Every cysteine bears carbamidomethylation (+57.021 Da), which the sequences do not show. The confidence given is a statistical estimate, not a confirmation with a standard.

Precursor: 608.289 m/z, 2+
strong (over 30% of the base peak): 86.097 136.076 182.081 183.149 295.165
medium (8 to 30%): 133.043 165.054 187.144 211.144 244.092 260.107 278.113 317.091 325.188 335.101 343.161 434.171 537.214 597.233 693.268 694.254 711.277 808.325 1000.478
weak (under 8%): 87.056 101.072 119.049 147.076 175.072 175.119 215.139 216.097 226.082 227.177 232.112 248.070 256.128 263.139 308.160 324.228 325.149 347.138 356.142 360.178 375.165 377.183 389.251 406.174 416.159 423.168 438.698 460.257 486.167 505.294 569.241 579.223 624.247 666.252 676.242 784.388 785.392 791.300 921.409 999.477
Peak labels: {"imm(L/I)": 86.097, "imm(N)": 87.056, "imm(C(cam))": 133.043, "imm(Y)": 136.076, "a2": 147.076, "b2": 175.072, "y1": 182.081, "internal-PI-CO": 183.149, "internal-PI": 211.144, "internal-II": 227.177, "internal-CV-CO": 232.112, "internal-SC": 248.070, "internal-CV": 260.107, "internal-VY": 263.139, "internal-YN": 278.113, "y2": 295.165, "b3-H2O": 317.091, "internal-PII": 324.228, "internal-NPI": 325.188, "b3": 335.101, "internal-SCV": 347.138, "internal-YNP": 375.165, "internal-VYN": 377.183, "a4": 406.174, "b4-H2O": 416.159, "internal-CVY": 423.168, "b4": 434.171, "y4": 505.294, "internal-CVYN": 537.214, "a5": 569.241, "b5-H2O": 579.223, "b5": 597.233, "b6-H2O": 693.268, "b6-NH3": 694.254, "b6": 711.277, "b7-NH3": 791.300, "b7": 808.325, "b8": 921.409}
Match: SSCVYNPIIY
Probability correct: 0.99
Could also be: none in contention
Chemical formula: C55H82N12O17S
Calculated monoisotopic mass: 1214.5642 Da
Intensity explained: 75%
Source protein: Short-wave-sensitive opsin 1 (Opn1sw, P51491)
Residues: 292-301
Protein's organism: Mus musculus
Neutral mass: 1214.563 Da
Specificity: one end was not made by the enzyme
Order taken from the database: none

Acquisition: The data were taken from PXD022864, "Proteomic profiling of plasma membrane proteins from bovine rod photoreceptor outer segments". Organisms in this study: Bos taurus and Mus musculus. Proteins were cut into peptides with trypsin. Acquisition details: instrument Q Exactive HF, fragmentation HCD.